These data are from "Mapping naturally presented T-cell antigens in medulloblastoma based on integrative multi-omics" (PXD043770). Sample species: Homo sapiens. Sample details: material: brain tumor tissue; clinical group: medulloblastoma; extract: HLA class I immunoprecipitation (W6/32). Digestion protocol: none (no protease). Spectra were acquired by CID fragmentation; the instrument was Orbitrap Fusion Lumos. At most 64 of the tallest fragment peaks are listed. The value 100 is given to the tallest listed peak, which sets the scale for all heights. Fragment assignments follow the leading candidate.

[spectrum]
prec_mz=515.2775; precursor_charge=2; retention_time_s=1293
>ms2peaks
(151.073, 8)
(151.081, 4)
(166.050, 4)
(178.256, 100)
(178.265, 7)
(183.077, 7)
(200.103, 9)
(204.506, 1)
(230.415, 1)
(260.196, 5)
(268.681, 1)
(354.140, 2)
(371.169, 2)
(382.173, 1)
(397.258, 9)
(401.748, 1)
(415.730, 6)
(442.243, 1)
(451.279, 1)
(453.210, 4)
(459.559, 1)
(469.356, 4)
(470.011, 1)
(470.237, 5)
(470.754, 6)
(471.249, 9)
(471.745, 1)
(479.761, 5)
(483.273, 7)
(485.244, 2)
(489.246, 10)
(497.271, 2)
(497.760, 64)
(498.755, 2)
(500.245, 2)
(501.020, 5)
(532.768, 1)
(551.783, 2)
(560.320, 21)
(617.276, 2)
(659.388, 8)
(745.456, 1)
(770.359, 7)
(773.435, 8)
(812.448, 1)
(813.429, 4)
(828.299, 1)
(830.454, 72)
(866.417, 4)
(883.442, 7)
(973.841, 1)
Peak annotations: y(2) +LK = 260.196; y(3) +H = 397.258; y(4) +Y = 560.320; y(5) +V = 659.388; y(6) +N = 773.435; y(7) +G = 830.454; y(7)^2 = 415.730; y(8)^2 +Q = 479.761; b(2) +AQ = 200.103; b(4) +GN = 371.169; b(5) +V = 470.237; b(7) +YH = 770.359; b(8) +L = 883.442; y(7)-NH3 = 813.429; y(8)-NH3^2 = 471.249; b(2)-NH3 = 183.077; b(4)-NH3 = 354.140; b(5)-NH3 = 453.210; b(8)-NH3 = 866.417; a(5) = 442.243
Possible sequences:
* AQGNVYHLK, 0.99
Modifications: none | Chemical formula: C46H72N14O13 | Theoretical neutral mass: 1028.5403 Da | Bond coverage: 8 of 8 | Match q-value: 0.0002 | Neutral mass: 1028.540 Da | Residues whose order the peaks leave open: none